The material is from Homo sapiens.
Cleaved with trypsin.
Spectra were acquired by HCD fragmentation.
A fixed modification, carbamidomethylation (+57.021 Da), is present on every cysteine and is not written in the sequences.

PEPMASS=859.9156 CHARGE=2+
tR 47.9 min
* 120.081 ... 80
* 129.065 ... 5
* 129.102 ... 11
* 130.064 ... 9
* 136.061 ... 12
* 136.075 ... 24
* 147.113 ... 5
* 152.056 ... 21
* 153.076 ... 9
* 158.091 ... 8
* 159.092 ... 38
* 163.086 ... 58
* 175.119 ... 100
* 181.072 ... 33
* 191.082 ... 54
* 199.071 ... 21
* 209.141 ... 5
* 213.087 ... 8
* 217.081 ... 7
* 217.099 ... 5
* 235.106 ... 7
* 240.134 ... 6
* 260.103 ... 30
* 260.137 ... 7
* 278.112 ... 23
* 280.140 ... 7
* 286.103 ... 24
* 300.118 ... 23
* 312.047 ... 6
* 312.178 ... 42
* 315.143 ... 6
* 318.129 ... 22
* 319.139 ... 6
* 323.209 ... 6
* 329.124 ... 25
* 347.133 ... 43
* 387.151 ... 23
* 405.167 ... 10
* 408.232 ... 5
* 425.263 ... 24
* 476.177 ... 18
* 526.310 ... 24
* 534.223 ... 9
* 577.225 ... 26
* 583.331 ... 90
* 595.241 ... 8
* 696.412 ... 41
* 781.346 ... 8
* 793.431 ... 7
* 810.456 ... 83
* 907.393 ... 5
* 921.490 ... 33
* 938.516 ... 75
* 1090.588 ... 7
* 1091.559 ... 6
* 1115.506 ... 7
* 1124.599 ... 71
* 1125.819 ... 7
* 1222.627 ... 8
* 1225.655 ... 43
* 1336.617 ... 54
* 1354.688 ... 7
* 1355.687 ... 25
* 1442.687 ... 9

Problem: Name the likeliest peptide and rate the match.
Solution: (carb)-FSSETWQNLGTLHR 99%

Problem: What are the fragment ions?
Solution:
mz,ion
175.119,y1
312.178,y2
425.263,y3
526.310,y4
583.331,y5
696.412,y6
810.456,y7
938.516,y8
1124.599,y9
1225.655,y10
1354.688,y11
191.082,b1
278.112,b2
595.241,b5
158.091,y1-NH3
408.232,y3-NH3
793.431,y7-NH3
921.490,y8-NH3
260.103,b2-H2O
347.133,b3-H2O
476.177,b4-H2O
577.225,b5-H2O
163.086,a1
199.071,SE-H2O internal
217.081,SE internal
300.118,SET-H2O internal
315.143,WQ internal
318.129,SET internal
120.081,immonium F
159.092,immonium W